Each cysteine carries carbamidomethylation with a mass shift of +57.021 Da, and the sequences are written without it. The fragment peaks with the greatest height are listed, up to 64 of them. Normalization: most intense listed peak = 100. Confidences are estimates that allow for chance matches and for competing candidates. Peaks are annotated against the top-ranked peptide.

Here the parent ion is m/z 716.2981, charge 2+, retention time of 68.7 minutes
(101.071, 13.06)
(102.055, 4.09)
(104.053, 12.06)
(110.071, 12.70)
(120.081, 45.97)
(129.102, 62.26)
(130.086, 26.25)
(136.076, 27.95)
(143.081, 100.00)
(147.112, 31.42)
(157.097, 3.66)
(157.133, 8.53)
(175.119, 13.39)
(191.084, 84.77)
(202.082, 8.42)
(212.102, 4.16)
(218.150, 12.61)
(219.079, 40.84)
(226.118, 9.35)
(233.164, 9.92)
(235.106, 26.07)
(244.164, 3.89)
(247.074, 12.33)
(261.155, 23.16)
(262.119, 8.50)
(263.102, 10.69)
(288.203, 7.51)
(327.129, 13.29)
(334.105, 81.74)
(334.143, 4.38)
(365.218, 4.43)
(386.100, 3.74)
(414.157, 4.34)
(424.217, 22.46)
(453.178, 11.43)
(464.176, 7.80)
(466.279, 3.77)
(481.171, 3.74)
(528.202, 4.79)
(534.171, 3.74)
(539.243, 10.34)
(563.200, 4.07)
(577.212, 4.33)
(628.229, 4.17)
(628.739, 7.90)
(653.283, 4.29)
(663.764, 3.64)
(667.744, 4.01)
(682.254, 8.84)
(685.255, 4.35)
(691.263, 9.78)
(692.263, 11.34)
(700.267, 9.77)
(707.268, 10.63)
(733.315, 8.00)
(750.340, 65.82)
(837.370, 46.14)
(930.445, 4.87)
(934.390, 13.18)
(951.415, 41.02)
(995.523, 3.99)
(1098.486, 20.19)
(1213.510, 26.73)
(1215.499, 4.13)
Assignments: 147.11 is y1; 261.16 is y2; 424.22 is y3; 539.24 is y4; 653.28 is y5; 750.34 is y6; 837.37 is y7; 951.42 is y8; 1098.49 is y9; 1213.51 is y10; 219.08 is b2; 334.11 is b3; 481.17 is b4; 682.25 is b6; 129.10 is y1-18; 130.09 is y1-17; 733.32 is y6-17; 934.39 is y8-17; 577.21 is b5-18; 191.08 is a2; 453.18 is a4; 202.08 is int NS; 212.10 is int PN; 235.11 is int DF-28; 247.07 is int MD; 262.12 is int FN; 263.10 is int DF; 327.13 is int PND; 414.16 is int SPND; 464.18 is int DFNS; 104.05 is M immonium; 120.08 is F immonium; 136.08 is Y immonium
Potential peptides:
#1 SMDFNSPNDYNK, 99%
Intensity explained: 73%; Species: Homo sapiens; Measured neutral mass: 1430.582 Da; Order not shown by the fragments: S1-M2

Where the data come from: Source organism: Homo sapiens. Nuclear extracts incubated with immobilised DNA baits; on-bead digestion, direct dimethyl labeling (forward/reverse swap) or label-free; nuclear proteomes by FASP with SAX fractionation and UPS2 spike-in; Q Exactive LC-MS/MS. The sample: strain: K562; treatment: none (nuclear proteome); extract: nuclear extract, FASP digest; method: label-free, SAX fractionation; fraction: SAX pH 8. Fragmented by HCD.